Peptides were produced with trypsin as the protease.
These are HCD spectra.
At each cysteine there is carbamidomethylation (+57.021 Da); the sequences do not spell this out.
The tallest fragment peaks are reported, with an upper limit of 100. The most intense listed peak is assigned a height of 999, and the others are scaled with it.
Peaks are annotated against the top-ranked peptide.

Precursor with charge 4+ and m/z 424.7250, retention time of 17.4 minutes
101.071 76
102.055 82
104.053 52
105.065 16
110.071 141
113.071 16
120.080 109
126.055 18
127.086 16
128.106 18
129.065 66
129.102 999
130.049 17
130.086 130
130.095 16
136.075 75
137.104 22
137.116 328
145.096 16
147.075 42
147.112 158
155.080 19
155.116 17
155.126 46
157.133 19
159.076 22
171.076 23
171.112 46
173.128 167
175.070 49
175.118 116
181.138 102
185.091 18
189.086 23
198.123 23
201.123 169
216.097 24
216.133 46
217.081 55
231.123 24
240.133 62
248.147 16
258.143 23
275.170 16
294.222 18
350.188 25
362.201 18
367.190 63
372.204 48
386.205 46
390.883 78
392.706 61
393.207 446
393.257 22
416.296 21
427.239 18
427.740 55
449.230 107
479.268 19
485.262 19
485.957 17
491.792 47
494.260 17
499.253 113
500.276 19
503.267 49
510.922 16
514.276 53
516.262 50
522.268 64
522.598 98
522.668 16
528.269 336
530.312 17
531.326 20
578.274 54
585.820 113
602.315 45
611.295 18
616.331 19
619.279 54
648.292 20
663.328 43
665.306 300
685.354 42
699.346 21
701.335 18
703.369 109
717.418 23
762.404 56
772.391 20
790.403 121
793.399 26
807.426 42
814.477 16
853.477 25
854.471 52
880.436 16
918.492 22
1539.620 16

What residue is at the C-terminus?
Lysine, symbol K.

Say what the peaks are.
101.071	immonium Q
102.055	immonium E
129.102	y1-H2O
130.086	y1-NH3
147.112	y1
173.128	a2
201.123	b2
258.143	y2-NH3
275.170	y2
362.201	y3
449.230	y4
499.253	y14+++
528.269	y15+++
578.274	y5
665.306	y6
793.399	y7
880.436	y8

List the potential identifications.
LSSLRASTSKSESSQK
Match confidence: firm, 99%

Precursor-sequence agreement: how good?
Theory gives m/z 424.7272; the error is then -5.3 ppm.

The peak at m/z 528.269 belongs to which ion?
m/z 528.269 is y15+++: the last 15 residues (SSLRASTSKSESSQK), charge 3+.

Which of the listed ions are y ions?
y1, y2, y3, y4, y5, y6, y7, y8, y14 and y15.